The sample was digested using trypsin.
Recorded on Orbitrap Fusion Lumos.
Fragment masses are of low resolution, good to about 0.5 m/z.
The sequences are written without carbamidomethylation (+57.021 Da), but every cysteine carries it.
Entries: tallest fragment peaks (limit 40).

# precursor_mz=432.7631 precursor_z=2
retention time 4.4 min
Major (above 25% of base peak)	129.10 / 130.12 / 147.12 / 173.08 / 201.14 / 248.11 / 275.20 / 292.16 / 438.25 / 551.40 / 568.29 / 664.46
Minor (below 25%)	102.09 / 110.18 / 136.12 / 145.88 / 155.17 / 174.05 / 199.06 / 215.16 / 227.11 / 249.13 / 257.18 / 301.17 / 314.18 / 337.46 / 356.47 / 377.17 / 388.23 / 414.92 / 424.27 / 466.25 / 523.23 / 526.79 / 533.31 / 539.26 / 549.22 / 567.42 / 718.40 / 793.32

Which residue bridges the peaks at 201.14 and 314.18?
Peak-to-peak difference 113.04; matches leucine or isoleucine (L/I), residue mass 113.08.

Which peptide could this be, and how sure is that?
AELLYKK
Probability: 99%

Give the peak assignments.
y1-H2O 129.10
a2 173.08
b2 201.14
y5 664.46
y1 147.12
y4 551.40
y2 275.20
y3 438.25
imm. Y 136.12
y2-H2O 257.18
b3 314.18
b6 718.40

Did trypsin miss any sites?
1 (after K6).